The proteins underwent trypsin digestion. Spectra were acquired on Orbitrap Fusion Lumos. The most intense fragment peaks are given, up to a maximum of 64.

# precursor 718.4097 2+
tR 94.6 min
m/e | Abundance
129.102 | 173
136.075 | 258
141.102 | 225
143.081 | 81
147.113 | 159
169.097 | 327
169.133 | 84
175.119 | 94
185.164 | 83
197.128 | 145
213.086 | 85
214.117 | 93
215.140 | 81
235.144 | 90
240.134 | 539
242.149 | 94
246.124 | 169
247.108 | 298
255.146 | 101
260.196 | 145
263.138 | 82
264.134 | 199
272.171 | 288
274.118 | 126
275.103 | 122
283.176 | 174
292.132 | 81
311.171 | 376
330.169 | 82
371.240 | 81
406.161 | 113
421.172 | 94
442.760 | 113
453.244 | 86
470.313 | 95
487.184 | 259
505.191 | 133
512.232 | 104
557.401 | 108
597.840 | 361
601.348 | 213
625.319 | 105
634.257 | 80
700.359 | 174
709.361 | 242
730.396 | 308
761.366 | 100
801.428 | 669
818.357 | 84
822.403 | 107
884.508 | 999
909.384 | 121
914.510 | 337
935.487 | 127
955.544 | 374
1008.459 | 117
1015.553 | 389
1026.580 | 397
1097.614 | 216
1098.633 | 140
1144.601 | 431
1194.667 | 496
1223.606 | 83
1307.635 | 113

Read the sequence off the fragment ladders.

A neutral mass of 1434.805 Da follows from the precursor at m/z 718.4097 with charge 2+.

y series, C-terminal residue first, counted from water plus a proton (19.018):
y1 147.113: +128.095 = K
y2 260.196: +113.083 = L/I
y? 557.401: +297.205 = an unassigned stretch
y? 884.508: +327.107 = an unassigned stretch
y? 955.544: +71.036 = A
y? 1026.580: +71.036 = A
y? 1097.614: +71.034 = A
y? 1194.667: +97.053 = P
The last y ion falls 241.15 short of MH+, which corresponds to maybe L/I + Q; order not shown

For the b series, read from the N-terminus and start from a proton (1.007):
b2 143.081: +142.074 = a gap consistent with A + A
b3 242.149: +99.068 = V

What the steps support is [gap 142.074]VPAAA[gap 327.107][gap 297.205]LK; they leave the rest open. Mass does not tell L from I, so L stands for either.

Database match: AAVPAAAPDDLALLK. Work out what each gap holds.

AA accounts for the 142.074 gap (calc. 142.074).
PDD accounts for the 327.107 gap (calc. 327.107).
LAL accounts for the 297.205 gap (calc. 297.205).
The peptide's calculated mass is 1434.808 Da.

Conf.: 0.99
Interpreted peaks: 147.113 = y1; 260.196 = y2; 557.401 = y5; 884.508 = y8; 442.760 = y8++; 955.544 = y9; 1026.580 = y10; 1097.614 = y11; 1194.667 = y12; 597.840 = y12++; 143.081 = b2; 242.149 = b3; 129.102 = y1-H2O; 214.117 = int(AAA); 240.134 = int(PAA); 311.171 = int(PAAA); 512.232 = int(PDDLA); 625.319 = int(PDDLAL)